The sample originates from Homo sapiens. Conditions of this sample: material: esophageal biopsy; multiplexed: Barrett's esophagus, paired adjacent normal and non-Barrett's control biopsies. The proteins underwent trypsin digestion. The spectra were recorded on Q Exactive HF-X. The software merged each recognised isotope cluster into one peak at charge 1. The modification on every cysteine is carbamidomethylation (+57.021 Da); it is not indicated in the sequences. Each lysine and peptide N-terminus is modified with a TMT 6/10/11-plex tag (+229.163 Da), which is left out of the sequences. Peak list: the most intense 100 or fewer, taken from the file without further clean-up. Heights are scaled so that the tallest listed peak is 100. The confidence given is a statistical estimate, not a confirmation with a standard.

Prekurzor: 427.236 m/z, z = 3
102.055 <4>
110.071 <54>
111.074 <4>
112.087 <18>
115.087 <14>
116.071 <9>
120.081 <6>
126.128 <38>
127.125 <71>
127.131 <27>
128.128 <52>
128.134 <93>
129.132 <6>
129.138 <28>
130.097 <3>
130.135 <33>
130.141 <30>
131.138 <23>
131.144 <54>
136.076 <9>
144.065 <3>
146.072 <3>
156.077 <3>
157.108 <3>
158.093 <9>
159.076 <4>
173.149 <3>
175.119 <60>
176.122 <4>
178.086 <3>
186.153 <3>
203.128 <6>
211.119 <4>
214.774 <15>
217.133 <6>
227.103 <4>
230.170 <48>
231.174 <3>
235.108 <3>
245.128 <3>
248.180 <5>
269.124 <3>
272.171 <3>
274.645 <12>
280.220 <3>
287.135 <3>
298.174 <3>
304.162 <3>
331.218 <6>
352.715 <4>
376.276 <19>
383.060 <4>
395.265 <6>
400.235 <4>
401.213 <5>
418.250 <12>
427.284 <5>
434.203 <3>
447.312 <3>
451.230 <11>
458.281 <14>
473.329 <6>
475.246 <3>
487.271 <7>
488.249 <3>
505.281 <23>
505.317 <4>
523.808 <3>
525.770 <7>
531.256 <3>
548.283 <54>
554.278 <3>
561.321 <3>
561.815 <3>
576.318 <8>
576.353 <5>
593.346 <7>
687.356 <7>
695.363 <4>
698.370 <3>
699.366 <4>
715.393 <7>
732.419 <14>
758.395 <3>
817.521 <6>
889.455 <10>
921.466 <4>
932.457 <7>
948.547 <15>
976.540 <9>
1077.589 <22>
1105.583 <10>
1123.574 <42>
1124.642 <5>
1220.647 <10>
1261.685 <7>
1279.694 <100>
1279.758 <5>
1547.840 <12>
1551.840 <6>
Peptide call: TSSARPFER [0.99]
Mods: only the fixed ones; Bonds covered: 8 of 8; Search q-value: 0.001; Source protein: Tight junction protein 1 (TJP1, Q07157); Residues: 1533-1541; Protein's organism: Homo sapiens; Measured neutral mass: 1278.686 Da
Interpreted peaks:
- y1, 175.12
- y2, 304.16
- y3, 451.23
- y4, 548.28
- y4²⁺, 274.65
- y8²⁺, 475.25
- b1, 331.22
- b2, 418.25
- b3, 505.28
- b4, 576.32
- b5, 732.42
- b7, 976.54
- b8, 1105.58
- y1-H2O, 157.11
- y1-NH3, 158.09
- y2-NH3, 287.14
- y3-NH3, 434.20
- y4-NH3, 531.26
- y5-NH3, 687.36
- y6-NH3, 758.40
- y8-NH3, 932.46
- b2-H2O, 400.24
- b3-H2O, 487.27
- b5-NH3, 715.39
- a7, 948.55
- a8, 1077.59
- parent, 1279.69
- Imm-E, 102.06
- Imm-R-NH3, 112.09
- Imm-F, 120.08
- intact tag, 230.17
- tag reporter, 126.13
- tag reporter, 127.13
- tag reporter, 127.13
- tag reporter, 128.13
- tag reporter, 128.13
- tag reporter, 129.13
- tag reporter, 129.14
- tag reporter, 130.14
- tag reporter, 130.14
- tag reporter, 131.14
- tag reporter, 131.14
- y1 M+1, 176.12
- intact tag M+1, 231.17